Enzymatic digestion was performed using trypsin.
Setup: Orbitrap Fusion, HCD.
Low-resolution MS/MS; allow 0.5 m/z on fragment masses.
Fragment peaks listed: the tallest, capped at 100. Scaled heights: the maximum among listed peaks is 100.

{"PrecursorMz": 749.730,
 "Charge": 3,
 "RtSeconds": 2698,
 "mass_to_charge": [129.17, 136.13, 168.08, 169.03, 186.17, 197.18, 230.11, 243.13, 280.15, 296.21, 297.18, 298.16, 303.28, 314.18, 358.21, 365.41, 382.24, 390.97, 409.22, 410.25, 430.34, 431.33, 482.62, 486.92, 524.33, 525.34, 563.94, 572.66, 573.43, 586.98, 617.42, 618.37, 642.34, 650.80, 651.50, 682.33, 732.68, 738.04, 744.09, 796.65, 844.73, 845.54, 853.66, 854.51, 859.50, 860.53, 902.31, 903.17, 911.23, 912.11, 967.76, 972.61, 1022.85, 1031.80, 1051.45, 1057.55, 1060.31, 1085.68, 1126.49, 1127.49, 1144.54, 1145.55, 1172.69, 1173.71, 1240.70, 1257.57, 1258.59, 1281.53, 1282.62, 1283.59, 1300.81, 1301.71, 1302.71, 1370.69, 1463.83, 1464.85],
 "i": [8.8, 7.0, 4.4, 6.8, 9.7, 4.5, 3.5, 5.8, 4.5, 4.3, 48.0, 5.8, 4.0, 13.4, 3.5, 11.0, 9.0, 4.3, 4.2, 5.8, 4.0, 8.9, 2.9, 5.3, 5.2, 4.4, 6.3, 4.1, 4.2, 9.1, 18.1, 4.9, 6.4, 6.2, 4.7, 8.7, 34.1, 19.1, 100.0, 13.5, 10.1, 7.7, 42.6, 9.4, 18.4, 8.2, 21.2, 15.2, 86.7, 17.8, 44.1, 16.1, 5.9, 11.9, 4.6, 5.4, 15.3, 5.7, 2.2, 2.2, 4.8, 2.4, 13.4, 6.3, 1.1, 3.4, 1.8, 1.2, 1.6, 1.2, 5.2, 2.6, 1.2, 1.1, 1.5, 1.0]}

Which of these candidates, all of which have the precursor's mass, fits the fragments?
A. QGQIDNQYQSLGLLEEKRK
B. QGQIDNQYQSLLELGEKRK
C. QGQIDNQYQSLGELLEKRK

Best fit: B

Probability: 0.99
Explained peaks: 744.09 parent-H2O+++, 911.23 y15++, 297.18 b3-NH3, 967.76 y16++, 853.66 y14++, 732.68 y12++, 859.50 y7, 617.42 y5, 972.61 y8, 1060.31 y18++, 796.65 y13++, 314.18 b3, 1172.69 y10, 1031.80 y17++, 844.73 b15++ or y14-H2O++, 186.17 b2, 586.98 y10++, 431.33 y3, 129.17 y1-H2O, 860.53 y7 M+1, 136.13 imm(Y), 169.03 b2-NH3, 1173.71 y10 M+1, 410.25 b4-NH3, 1085.68 y9, 1057.55 b9-H2O, 486.92 y8++, 1300.81 y11, 524.33 b5-H2O, 618.37 y5 M+1, 1144.54 b10-H2O, 168.08 b2-H2O, 296.21 b3-H2O, 409.22 b4-H2O, 430.34 y7++, 303.28 y2, 1257.57 b11-H2O, 1301.71 y11 M+1, 1463.83 y12, 1370.69 b12-H2O, 1464.85 y12 M+1